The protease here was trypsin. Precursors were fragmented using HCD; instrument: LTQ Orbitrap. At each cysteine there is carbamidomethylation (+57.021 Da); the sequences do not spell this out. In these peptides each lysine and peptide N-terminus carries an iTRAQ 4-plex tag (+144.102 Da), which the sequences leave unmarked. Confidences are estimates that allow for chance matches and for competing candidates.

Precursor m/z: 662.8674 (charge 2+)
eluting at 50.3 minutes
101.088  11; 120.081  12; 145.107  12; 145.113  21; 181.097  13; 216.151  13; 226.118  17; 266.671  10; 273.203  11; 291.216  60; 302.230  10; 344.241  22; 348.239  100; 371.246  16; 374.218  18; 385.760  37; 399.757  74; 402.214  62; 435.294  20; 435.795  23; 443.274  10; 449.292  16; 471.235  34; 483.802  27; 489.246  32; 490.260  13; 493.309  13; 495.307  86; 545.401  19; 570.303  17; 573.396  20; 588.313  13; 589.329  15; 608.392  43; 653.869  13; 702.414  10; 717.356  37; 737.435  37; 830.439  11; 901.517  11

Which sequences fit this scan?
AGESVELFGK - 99%

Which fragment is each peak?
120.08  immonium F
216.15  b1
273.20  y1-H2O
291.22  y1
348.24  y2
374.22  a3
402.21  b3
471.24  b4-H2O
489.25  b4
495.31  y3
570.30  b5-H2O
588.31  b5
608.39  y4
653.87  precursor-H2O(2+)
717.36  b6
737.44  y5
830.44  b7

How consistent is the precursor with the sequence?
Using the theoretical m/z of 662.8712, one obtains an error of -5.7 ppm.

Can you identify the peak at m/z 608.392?
m/z 608.392 is identified as y4, representing the last 4 residues (LFGK), charge 1+.